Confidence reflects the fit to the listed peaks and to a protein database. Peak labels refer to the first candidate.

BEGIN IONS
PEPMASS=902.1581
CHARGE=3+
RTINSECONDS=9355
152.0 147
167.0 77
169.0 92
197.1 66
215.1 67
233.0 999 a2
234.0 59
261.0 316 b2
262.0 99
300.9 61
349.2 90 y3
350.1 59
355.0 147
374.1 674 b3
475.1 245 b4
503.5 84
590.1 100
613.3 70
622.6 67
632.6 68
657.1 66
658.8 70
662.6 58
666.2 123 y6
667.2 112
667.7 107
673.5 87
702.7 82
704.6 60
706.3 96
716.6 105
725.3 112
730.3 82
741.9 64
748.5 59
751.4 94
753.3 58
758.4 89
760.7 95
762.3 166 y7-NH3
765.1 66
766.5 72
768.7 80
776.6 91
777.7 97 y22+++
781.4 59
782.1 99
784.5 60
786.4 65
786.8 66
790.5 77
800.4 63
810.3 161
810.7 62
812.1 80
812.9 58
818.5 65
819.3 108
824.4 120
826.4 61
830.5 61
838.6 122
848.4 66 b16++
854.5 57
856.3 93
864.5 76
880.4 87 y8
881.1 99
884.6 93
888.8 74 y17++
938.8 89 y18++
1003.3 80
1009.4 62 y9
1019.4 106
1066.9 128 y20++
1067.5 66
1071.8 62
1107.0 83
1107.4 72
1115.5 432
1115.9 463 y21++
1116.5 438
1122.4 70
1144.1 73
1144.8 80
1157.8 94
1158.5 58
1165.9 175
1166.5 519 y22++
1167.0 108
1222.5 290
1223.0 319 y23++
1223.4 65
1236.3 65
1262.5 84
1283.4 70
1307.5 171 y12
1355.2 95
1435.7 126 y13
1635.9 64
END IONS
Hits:
1. M[Oxidation]ILTPEQVAAAQKANLETLFGLTTK 0.99
Modified residues: oxidation on M1 | Elemental formula: C120H202N30O38S | Mass error: +0.3 ppm | Share of listed intensity explained: 39% | Bond coverage: 12 of 24 | Source protein: Phasin (phaP1, Q0KBV4) | Stretches of unproven order: M1-I2, E6-Q7, A9-Q12, A14-L16, T18-L19, F20-L22, T23-K25

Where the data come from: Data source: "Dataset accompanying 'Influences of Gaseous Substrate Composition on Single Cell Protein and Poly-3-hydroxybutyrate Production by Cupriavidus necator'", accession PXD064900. Sample: Cupriavidus necator H16. The sample: strain: H16 (ATCC 17699); material: cell pellet; medium: defined minimal medium DSM 55 modified. Peptides were produced with trypsin as the protease. Spectra from Orbitrap Fusion Lumos. The fragment scans are low resolution (about ±0.5 m/z).